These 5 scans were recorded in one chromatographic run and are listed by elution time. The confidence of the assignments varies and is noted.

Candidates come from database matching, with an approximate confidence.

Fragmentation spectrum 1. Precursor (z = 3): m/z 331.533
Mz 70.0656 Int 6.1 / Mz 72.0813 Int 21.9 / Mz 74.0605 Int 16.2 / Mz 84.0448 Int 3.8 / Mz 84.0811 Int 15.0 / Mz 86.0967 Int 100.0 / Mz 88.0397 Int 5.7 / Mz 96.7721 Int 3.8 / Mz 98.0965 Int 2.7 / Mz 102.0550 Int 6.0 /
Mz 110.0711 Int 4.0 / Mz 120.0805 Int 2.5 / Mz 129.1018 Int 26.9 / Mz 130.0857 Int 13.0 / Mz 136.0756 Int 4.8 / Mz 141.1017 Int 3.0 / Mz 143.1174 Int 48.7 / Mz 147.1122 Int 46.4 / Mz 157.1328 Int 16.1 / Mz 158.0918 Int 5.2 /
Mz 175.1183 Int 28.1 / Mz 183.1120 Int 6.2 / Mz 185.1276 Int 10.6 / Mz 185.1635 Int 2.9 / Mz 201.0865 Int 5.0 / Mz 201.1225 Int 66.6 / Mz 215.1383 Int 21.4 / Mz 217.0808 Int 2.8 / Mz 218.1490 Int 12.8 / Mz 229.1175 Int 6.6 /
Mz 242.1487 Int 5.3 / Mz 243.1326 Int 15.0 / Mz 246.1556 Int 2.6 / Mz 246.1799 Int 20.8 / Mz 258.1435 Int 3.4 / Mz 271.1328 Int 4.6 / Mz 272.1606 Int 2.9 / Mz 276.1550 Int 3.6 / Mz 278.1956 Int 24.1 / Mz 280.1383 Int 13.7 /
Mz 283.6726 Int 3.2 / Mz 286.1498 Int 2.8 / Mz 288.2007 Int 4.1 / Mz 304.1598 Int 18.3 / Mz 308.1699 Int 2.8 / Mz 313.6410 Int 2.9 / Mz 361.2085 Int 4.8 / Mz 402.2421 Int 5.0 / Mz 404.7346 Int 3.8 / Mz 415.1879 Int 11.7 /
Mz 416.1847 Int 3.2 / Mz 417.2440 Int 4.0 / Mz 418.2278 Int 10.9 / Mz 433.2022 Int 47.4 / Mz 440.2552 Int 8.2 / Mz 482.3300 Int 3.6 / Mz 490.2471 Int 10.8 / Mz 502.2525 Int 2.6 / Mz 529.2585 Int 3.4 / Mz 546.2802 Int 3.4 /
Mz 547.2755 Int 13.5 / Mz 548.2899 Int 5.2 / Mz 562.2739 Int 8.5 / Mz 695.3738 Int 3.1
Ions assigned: 70.0656 (Imm-P), 74.0605 (y1^2), 84.0448 (Imm-E-H2O), 84.0811 (Imm-K-NH3), 86.0967 (Imm-L/I), 102.0550 (Imm-E), 110.0711 (Imm-H), 129.1018 (y1-H2O), 130.0857 (y1-NH3), 147.1122 (y1), 157.1328 (a2), 185.1276 (b2), 283.6726 (y4^2), 404.7346 (y6^2), 440.2552 (y7^2), 695.3738 (y5)
Top candidate: LALEHK(+57.02)PK
Est. probability: 30%
Also possible: LALEH(+57.02)KPK [25%]

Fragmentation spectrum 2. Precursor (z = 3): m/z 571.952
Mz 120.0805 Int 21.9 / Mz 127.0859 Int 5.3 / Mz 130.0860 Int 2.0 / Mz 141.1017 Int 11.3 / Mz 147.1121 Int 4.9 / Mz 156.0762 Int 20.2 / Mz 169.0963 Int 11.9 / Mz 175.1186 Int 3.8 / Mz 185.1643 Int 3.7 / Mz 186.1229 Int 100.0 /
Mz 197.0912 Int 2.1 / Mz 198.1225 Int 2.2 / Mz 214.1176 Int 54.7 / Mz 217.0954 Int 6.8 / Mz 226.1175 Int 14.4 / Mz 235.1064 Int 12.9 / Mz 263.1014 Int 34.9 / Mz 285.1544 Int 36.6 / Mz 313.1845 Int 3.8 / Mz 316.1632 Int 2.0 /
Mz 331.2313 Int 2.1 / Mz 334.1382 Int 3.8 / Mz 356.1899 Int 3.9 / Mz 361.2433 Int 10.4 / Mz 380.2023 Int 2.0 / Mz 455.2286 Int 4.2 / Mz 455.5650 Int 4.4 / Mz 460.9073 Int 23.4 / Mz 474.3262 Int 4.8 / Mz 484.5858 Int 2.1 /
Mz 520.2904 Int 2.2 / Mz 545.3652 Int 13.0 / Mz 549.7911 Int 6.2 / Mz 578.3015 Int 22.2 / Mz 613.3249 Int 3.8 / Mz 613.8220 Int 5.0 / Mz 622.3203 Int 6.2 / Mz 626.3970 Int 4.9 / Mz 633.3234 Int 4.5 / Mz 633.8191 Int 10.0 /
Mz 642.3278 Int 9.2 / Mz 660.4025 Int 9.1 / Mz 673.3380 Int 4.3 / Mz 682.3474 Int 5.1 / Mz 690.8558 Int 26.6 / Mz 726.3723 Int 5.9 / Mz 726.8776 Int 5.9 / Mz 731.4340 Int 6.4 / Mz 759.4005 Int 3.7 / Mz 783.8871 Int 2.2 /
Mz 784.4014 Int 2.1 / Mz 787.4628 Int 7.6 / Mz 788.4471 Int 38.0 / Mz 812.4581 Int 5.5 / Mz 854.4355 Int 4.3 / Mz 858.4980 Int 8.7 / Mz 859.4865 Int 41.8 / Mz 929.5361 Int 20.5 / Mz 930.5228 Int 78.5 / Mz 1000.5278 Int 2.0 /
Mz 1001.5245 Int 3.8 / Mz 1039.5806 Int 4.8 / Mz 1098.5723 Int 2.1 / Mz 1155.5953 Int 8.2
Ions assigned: 120.0805 (Imm-F), 156.0762 (y1), 235.1064 (a2), 263.1014 (b2), 334.1382 (b3), 380.2023 (y6^2), 460.9073 (y12^3), 484.5858 (y13^3), 549.7911 (y9^2), 578.3015 (y10^2), 622.3203 (int PQGPIE), 633.3234 (y11-H2O^2), 633.8191 (y11-NH3^2), 642.3278 (y11^2), 682.3474 (y12-NH3^2), 690.8558 (y12^2), 726.3723 (y13^2), 726.8776 (y13^2 isotope), 759.4005 (y6), 783.8871 (y14^2), 1001.5245 (y8), 1098.5723 (y9), 1155.5953 (y10)
Top candidate: FDAPQGPIEVRPNHH
Est. probability: 99%
Mods: none | Monoisotopic mass: 1712.8383 Da | Bond coverage: 9 of 14

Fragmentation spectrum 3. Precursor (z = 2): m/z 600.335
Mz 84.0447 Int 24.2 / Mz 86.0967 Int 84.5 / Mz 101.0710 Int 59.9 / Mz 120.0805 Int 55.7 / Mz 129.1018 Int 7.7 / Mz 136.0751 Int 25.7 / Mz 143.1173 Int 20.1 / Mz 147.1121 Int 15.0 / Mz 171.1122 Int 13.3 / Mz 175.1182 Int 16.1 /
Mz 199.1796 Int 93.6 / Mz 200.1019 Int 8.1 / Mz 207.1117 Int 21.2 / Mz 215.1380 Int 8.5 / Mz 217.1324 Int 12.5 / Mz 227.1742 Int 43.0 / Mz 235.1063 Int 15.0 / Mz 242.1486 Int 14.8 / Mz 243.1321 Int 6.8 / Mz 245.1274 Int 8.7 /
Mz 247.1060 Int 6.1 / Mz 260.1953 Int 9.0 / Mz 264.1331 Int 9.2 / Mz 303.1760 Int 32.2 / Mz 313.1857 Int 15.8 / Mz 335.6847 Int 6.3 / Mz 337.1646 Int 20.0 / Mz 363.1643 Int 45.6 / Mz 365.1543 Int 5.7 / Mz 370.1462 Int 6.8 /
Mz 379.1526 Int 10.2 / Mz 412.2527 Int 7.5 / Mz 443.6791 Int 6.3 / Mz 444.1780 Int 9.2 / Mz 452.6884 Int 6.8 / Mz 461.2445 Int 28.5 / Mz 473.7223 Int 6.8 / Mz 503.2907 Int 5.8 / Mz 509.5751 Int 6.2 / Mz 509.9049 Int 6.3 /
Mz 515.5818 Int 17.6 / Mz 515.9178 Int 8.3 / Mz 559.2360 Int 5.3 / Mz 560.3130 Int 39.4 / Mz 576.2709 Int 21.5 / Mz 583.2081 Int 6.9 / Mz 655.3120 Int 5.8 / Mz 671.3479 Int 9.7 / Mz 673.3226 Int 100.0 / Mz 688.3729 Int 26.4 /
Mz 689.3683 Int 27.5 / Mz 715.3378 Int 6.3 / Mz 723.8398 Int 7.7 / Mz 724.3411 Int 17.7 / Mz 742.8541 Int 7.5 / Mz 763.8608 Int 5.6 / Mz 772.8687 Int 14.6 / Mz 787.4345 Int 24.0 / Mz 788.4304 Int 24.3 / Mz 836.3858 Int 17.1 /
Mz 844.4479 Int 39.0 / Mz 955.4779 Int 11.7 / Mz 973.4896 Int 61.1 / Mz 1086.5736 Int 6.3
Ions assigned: 84.0447 (Imm-Q-NH3), 86.0967 (Imm-L/I), 101.0710 (Imm-Q), 143.1173 (a2), 171.1122 (b2), 175.1182 (y1), 242.1486 (b3), 303.1760 (y2), 313.1857 (b4), 335.6847 (y6-H2O^2), 412.2527 (b5), 671.3479 (y6-NH3), 688.3729 (y6), 787.4345 (y7)
Top candidate: AVAAVVASLNQR as its M+1 isotope
Est. probability: 40%
Also possible: AVAAVVASLN(+0.98)QR [10%]

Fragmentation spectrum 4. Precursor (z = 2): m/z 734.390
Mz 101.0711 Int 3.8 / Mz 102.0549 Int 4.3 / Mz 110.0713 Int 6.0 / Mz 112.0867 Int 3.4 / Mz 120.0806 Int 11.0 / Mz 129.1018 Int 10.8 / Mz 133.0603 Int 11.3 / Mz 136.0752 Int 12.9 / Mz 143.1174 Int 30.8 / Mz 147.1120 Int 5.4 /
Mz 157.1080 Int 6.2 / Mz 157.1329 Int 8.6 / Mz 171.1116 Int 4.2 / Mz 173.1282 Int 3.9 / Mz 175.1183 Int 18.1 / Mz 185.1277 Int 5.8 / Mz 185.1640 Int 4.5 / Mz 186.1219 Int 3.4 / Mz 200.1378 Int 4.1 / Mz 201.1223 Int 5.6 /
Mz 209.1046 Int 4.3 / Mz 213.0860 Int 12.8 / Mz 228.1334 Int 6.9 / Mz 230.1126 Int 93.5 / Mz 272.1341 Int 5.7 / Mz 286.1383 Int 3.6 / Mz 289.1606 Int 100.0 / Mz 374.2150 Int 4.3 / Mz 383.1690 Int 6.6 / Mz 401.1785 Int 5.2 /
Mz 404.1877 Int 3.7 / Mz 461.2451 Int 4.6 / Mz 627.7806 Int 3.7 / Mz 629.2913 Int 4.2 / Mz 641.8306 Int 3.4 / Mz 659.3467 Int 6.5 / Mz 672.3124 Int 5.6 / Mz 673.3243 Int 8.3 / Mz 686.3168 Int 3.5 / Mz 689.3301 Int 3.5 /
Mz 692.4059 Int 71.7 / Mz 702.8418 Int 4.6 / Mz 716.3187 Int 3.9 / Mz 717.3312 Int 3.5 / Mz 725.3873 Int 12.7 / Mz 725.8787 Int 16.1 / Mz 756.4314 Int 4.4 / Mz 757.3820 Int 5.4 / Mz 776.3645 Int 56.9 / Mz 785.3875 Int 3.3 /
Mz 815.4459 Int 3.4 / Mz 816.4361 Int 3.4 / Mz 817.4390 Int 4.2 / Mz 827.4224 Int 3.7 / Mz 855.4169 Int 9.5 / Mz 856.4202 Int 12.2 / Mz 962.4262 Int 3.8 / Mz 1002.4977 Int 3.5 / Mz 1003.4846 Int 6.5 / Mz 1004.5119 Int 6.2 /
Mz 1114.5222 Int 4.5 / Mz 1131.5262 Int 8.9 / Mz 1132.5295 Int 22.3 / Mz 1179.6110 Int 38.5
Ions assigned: 101.0711 (Imm-Q), 112.0867 (Imm-R-NH3), 120.0806 (Imm-F), 157.1080 (y1-H2O), 175.1183 (y1), 213.0860 (int PD), 272.1341 (y2-NH3), 289.1606 (y2), 404.1877 (y3), 692.4059 (b6), 725.3873 (precursor-H2O^2), 725.8787 (precursor-NH3^2), 776.3645 (y6), 1179.6110 (b10)
Top candidate: RPILPDPQFN(+0.98)NR
Est. probability: 40%

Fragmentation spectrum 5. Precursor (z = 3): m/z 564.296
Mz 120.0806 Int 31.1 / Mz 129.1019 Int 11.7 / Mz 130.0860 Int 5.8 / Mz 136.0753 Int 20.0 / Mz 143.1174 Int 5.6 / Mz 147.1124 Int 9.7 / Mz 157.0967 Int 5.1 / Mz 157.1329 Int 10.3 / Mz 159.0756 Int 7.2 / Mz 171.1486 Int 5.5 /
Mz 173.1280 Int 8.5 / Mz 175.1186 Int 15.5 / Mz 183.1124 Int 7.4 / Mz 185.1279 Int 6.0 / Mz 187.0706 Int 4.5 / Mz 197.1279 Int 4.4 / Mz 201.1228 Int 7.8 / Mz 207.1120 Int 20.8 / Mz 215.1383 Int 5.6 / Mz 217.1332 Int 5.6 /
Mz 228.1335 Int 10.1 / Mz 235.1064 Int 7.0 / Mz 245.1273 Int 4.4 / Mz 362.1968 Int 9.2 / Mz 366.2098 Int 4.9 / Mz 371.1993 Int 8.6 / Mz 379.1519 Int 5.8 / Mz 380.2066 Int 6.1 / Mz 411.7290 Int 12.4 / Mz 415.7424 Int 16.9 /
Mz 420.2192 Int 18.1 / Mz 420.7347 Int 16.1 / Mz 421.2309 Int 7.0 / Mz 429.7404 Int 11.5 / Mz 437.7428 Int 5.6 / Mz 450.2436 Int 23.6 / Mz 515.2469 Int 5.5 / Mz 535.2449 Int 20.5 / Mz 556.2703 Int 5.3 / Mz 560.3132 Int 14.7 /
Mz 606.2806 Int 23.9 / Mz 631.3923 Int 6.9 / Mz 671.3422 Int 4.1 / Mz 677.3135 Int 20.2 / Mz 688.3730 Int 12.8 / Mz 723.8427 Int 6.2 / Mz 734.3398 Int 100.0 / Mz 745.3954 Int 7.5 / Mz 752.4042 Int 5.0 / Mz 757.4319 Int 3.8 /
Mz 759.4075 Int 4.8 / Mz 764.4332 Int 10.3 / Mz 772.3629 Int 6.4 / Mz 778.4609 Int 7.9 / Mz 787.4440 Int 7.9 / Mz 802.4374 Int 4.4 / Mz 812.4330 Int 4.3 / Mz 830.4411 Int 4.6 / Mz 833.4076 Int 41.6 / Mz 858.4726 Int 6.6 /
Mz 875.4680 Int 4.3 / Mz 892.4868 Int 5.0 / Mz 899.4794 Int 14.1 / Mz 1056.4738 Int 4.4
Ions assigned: 129.1019 (int VG-CO), 157.0967 (int VG), 159.0756 (int SA), 175.1186 (y1), 183.1124 (int T(-18.01)V), 187.0706 (int AD), 197.1279 (int IT-H2O), 215.1383 (int IT), 228.1335 (int VGA), 371.1993 (b7-H2O^2), 380.2066 (b7^2), 420.2192 (y4), 420.7347 (b8-H2O^2), 421.2309 (b8-NH3^2), 429.7404 (b8^2), 535.2449 (y5), 606.2806 (y6), 671.3422 (b14-NH3^2), 677.3135 (y7), 734.3398 (y8), 759.4075 (b7), 833.4076 (y9), 858.4726 (b8)
Top candidate: M(+15.99)KSVITT(-18.01)VVGAADSASR
Est. probability: 35%
Also possible: M(+15.99)KSVIT(-18.01)TVVGAADSASR [35%]; M(+15.99)KS(-18.01)VITTVVGAADSASR [20%]

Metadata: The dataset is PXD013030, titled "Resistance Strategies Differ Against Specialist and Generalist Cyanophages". Conditions of this sample: organism: Synechococcus; treatment: cyanophage infection. Peptides were produced with trypsin as the protease. Instrument used: Q Exactive. Fragmentation used: HCD.